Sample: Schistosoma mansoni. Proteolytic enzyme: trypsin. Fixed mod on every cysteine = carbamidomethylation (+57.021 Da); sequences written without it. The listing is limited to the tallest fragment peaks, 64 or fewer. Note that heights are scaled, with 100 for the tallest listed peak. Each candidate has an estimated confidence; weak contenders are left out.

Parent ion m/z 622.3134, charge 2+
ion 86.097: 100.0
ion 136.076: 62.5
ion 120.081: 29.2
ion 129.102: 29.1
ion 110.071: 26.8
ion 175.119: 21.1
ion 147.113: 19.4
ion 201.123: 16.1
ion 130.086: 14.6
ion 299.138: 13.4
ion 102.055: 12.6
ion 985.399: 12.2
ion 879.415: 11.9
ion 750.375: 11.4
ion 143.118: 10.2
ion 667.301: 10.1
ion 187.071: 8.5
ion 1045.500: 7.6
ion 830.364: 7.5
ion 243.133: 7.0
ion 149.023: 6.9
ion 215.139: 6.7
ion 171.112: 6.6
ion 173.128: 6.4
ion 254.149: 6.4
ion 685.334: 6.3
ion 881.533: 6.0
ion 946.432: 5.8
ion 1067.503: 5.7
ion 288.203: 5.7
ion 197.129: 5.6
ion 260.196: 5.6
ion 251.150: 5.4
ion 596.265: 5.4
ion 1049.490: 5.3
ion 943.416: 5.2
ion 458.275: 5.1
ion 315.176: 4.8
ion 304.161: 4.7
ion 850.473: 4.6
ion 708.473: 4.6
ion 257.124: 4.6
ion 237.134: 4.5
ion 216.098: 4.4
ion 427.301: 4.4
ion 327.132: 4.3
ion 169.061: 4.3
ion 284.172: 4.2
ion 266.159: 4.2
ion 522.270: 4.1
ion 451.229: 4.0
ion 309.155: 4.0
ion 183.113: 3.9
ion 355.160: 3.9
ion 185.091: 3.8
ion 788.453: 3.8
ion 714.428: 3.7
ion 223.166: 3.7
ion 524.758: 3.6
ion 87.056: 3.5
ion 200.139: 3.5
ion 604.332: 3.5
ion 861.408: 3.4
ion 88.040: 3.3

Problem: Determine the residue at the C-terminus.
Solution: Residue: lysine (K).

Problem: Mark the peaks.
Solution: y1+ +K (147.113), y2+ +L (260.196), y6+ (604.332), y8+ +AI (788.453), b2+ +YY (327.132), y1-H2O+ (129.102), y1-NH3+ (130.086), a2+ (299.138), int GSA (216.098), Imm-L/I (86.097), Imm-E (102.055), Imm-Y (136.076)

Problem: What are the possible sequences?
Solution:
* YYEAIEGSALK [confident]